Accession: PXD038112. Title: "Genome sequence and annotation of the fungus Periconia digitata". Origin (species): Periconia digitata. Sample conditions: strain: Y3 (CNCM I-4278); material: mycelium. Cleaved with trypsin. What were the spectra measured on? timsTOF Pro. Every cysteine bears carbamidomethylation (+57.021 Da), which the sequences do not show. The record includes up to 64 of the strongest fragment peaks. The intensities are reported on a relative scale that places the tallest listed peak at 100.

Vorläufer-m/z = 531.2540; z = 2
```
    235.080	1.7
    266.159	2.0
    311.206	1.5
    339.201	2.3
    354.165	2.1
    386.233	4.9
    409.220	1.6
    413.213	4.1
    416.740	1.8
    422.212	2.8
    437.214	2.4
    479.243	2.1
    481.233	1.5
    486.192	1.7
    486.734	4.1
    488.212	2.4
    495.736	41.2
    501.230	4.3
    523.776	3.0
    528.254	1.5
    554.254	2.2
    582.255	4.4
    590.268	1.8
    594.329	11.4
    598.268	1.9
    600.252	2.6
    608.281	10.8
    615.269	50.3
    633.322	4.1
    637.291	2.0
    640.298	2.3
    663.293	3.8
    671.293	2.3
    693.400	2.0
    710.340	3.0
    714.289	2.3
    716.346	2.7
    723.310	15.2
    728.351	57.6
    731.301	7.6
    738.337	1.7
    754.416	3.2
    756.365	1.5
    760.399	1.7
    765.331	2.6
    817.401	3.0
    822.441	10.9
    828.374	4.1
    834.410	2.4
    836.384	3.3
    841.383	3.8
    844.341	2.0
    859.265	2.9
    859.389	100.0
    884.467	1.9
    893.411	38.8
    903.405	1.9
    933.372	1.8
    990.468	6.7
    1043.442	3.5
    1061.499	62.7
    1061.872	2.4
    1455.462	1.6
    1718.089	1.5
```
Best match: APGLDGETSSK
P(correct): 99%
Chemical formula: C43H72N12O19; Monoisotopic mass: 1060.5037 Da; Cleavages seen: 7 of 10; Protein's organism: Periconia digitata; Measured neutral mass: 1060.493 Da; Residues the ladder does not order: G6-E7, T8-S9, S10-K11
Labelled peaks: 311.206 [a4] | 339.201 [b4] | 486.734 [y10-H2O 2+] | 495.736 [y10 2+] | 590.268 [y6-H2O] | 608.281 [y6] | 640.298 [b7] | 723.310 [y7] | 828.374 [b9] | 836.384 [y8] | 893.411 [y9] | 990.468 [y10] | 1061.499 [precursor]